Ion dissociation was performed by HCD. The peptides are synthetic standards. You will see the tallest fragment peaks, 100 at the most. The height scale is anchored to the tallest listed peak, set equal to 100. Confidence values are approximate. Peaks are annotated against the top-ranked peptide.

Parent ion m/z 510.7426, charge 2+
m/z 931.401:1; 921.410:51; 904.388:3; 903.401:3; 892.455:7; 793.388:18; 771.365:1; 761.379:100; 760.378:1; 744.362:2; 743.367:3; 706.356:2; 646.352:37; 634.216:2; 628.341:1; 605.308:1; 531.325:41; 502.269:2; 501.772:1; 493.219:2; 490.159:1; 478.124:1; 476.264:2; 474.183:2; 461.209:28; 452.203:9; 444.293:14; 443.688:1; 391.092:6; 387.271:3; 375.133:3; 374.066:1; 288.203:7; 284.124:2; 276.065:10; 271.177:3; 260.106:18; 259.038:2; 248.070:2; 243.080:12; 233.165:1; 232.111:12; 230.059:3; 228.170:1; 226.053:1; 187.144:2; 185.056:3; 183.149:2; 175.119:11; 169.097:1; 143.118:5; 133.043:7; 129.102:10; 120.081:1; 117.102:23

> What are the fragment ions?
175.119 -> y1; 288.203 -> y2; 387.271 -> y3; 444.293 -> y4; 531.325 -> y5; 646.352 -> y6; 761.379 -> y7; 921.410 -> y8; 461.209 -> y8(2+); 260.106 -> b2; 375.133 -> b3; 490.159 -> b4; 634.216 -> b6; 271.177 -> y2-NH3; 628.341 -> y6-H2O; 743.367 -> y7-H2O; 903.401 -> y8-H2O; 904.388 -> y8-NH3; 452.203 -> y8-H2O(2+); 232.111 -> a2; 248.070 -> int C(cam)D-CO; 276.065 -> int C(cam)D; 391.092 -> int C(cam)DD; 478.124 -> int C(cam)DDS; 133.043 -> imm(C(cam))

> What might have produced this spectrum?
#1 VC(cam)DDSGVIR: 99%

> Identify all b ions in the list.
b2, b3, b4 and b6.

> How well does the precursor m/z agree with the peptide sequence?
The mass error is +0.1 ppm, as the calculated m/z is 510.7426.